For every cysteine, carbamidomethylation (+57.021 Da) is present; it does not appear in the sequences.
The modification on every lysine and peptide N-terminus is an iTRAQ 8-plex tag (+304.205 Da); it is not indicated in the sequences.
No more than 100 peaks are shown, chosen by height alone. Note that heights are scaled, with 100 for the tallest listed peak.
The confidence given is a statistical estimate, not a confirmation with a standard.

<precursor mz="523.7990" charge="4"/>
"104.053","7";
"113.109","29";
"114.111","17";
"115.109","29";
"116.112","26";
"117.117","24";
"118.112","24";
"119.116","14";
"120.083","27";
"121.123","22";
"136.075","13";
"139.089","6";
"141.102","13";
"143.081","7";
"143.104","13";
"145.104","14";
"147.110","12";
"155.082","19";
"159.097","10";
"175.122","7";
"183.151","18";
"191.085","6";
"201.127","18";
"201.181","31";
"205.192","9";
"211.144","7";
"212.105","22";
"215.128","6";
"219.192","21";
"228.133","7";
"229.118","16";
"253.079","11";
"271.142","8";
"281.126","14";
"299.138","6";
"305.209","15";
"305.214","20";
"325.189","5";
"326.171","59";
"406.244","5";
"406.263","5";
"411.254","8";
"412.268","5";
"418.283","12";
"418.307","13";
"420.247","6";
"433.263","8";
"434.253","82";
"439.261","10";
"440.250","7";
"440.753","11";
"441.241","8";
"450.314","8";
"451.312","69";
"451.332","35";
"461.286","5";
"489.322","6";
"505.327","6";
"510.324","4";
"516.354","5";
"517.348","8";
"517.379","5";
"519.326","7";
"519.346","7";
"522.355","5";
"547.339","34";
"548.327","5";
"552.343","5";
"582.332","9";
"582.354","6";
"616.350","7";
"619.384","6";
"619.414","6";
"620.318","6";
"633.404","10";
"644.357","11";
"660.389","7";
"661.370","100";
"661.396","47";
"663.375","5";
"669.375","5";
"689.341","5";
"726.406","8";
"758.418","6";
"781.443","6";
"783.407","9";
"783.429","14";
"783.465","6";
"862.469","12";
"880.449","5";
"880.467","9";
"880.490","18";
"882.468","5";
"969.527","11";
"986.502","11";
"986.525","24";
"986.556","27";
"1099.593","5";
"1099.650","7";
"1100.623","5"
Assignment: ELNPIDIIPGGSMK
Posterior probability: 99%
Modified residues: only the fixed ones
Calculated mass: 2091.1859 Da
Share of listed intensity explained: 48%
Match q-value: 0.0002
Matched peaks: 451.312: y1; 582.354: y2; 669.375: y3; 726.406: y4; 783.429: y5; 880.490: y6; 440.753: y6^2; 434.253: b1; 547.339: b2; 661.370: b3; 758.418: b4; 986.556: b6; 1099.650: b7; 862.469: y6-H2O; 644.357: b3-NH3; 969.527: b6-NH3; 406.263: a1; 519.346: a2; 326.171: internal PID; 104.053: imm. M; 305.209: intact tag; 113.109: reporter; 114.111: reporter; 115.109: reporter; 116.112: reporter; 117.117: reporter; 118.112: reporter; 119.116: reporter; 121.123: reporter

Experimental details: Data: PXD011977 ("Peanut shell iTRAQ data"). Sampled organism(s): Arachis hypogaea. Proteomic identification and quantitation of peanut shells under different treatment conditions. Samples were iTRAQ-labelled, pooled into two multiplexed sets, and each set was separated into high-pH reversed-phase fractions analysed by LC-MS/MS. Recorded for this sample: run type: fraction series; material: shell; extract: high-pH reversed-phase peptide fraction; itraq channels: mixed treatment conditions. The enzyme used for digestion was trypsin. Data were collected on TripleTOF 5600.